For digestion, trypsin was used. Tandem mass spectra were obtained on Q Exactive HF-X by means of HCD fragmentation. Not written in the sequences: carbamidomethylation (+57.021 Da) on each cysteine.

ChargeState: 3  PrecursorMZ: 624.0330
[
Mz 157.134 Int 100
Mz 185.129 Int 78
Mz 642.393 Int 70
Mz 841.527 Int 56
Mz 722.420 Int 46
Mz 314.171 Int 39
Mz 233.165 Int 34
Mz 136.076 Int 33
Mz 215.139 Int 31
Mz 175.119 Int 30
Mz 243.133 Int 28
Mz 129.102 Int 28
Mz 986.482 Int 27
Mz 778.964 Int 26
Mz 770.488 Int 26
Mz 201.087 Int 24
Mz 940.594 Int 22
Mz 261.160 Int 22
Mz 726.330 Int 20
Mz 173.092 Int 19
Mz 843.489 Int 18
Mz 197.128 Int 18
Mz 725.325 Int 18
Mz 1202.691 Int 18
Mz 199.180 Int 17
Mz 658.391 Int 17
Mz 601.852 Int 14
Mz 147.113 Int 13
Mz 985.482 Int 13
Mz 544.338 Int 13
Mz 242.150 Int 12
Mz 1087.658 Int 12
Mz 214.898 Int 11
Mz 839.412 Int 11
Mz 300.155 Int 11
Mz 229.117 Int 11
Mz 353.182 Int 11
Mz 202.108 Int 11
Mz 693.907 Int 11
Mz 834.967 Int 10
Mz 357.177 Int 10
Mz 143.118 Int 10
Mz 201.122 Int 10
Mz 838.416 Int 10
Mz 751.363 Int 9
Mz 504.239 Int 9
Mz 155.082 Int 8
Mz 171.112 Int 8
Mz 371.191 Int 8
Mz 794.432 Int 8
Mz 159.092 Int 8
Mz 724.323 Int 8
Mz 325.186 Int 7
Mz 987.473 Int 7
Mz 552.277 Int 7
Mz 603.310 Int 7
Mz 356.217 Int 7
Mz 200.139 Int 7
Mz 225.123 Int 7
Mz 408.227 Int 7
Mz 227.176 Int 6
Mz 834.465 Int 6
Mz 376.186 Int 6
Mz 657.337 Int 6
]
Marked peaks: int. LG-CO 143.118; a(2) 157.134; int. LG 171.112; y(1) 175.119; b(2) 185.129; int. AK 200.139; int. SL 201.122; int. LE-CO 215.139; int. LE-H2O 225.123; int. LD 229.117; int. LGA 242.150; int. LE 243.133; int. ELG 300.155; b(3) 314.171; int. LEL 356.217; int. GALD 357.177; int. ELGA 371.191; int. LDF 376.186; y(10)^2 544.338; y(11)^2 601.852; y(6) 642.393; y(12)^2 658.391; y(13)^2 693.907; y(14)^2 722.420; y(7) 770.488; y(15)^2 778.964; y(16)-NH3^2 834.967; y(8) 841.527; y(16)^2 843.489; y(9) 940.594; y(10) 1087.658; y(11) 1202.691
Best match: ALELGALDFVAKPSLGIR [almost certain, 99%]
Formula: C86H144N22O24
Cleavages seen: 12 of 17
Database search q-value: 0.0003
Neutral mass: 1869.077 Da